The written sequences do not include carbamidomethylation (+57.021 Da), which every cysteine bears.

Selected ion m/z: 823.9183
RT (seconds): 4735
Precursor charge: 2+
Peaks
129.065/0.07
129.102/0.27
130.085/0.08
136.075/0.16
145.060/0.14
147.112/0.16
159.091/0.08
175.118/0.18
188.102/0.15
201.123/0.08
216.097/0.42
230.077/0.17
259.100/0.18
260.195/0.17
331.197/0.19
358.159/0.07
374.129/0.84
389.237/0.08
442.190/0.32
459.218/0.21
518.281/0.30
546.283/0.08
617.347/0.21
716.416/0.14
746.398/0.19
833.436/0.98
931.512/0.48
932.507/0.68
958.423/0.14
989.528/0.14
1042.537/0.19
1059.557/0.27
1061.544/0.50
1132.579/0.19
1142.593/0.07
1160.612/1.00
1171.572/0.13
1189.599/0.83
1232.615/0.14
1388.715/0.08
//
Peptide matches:
1) SGNDITQSQVVEELK 99%
Mods: none
Calculated monoisotopic mass: 1645.8159 Da
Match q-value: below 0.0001
From protein: CD109 (MEDL_27544, A0A8S3RZA6)
Organism: Mytilus edulis
Observed mass: 1645.822 Da
Stretches of unproven order: S1-G2, S8-Q9
Fragment matches: y1 147.112, y2 260.195, y3 389.237, y4 518.281, y5 617.347, y6 716.416, y8 931.512, y9 1059.557, y10 1160.612, y12 1388.715, b2 145.060, b3 259.100, b4 374.129, y1-H2O 129.102, y1-NH3 130.085, y9-NH3 1042.537, y10-H2O 1142.593, QS-CO internal 188.102, QS internal 216.097, ND internal 230.077, VEE internal 358.159

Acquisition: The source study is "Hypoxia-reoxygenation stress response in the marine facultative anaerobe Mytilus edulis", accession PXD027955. Sample from Mytilus edulis. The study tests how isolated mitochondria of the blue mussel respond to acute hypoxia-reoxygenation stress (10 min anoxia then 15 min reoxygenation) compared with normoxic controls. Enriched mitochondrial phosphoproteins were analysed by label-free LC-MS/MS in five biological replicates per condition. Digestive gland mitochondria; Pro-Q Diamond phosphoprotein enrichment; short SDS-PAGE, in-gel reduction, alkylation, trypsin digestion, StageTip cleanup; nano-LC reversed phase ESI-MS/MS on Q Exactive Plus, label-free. Conditions of this sample: material: digestive gland mitochondria; extract: phosphoprotein enrichment; treatment: hypoxia-reoxygenation (10 min anoxia, 15 min reoxygenation). The protein sample was treated with trypsin for digestion.